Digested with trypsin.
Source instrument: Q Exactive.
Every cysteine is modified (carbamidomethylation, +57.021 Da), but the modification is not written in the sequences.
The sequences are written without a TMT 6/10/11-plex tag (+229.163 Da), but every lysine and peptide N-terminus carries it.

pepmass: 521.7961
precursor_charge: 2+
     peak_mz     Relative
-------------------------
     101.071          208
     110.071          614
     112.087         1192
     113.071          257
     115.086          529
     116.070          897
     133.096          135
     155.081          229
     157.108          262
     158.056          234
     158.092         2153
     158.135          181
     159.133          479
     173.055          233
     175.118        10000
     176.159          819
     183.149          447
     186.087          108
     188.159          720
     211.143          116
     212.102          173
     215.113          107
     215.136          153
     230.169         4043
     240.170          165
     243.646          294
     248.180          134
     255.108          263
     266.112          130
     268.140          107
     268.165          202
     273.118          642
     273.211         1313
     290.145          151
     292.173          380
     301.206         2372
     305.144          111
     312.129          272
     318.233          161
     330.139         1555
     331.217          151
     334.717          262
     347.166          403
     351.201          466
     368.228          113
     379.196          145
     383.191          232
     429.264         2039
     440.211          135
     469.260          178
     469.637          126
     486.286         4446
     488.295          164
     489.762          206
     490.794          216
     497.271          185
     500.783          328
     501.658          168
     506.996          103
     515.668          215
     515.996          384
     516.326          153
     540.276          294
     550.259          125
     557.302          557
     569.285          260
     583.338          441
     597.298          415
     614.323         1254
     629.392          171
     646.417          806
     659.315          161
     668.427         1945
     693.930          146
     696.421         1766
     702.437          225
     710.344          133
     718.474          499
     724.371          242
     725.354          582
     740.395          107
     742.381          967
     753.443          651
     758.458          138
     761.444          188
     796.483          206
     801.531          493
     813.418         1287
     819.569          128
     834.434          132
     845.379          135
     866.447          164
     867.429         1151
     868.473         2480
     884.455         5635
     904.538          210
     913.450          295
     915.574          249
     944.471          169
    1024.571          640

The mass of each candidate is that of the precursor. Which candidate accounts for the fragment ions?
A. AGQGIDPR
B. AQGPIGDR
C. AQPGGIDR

Selected: B, AQGPIGDR. How many b and y ions match? 6 for A, 13 for B and 9 for C.

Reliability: 0.99
Fragment ions: y(1)+ = 175.118 | b(3)+ = 486.286 | tag ion = 230.169 | b(7)+ = 868.473 | b(1)+ = 301.206 | y(1)-NH3+ = 158.092 | b(2)+ = 429.264 | a(5)+ = 668.427 | b(5)+ = 696.421 | y(3)-NH3+ = 330.139 | a(1)+ = 273.211 | y(6)+ = 614.323 | immonium R-NH3 = 112.087 | y(7)+ = 742.381 | b(6)+ = 753.443 | y(2)-NH3+ = 273.118 | y(7)-NH3+ = 725.354 | y(5)+ = 557.302 | internal PI-CO = 183.149 | b(4)+ = 583.338 | y(6)-NH3+ = 597.298 | y(3)+ = 347.166 | y(5)-NH3+ = 540.276 | y(1)-H2O+ = 157.108 | y(7)-H2O+ = 724.371 | internal GD = 173.055 | internal PIGD = 383.191 | internal GP = 155.081 | immonium Q = 101.071 | internal GPI = 268.165 | b(3)-NH3+ = 469.260 | y(2)+ = 290.145 | internal PI = 211.143 | internal QG = 186.087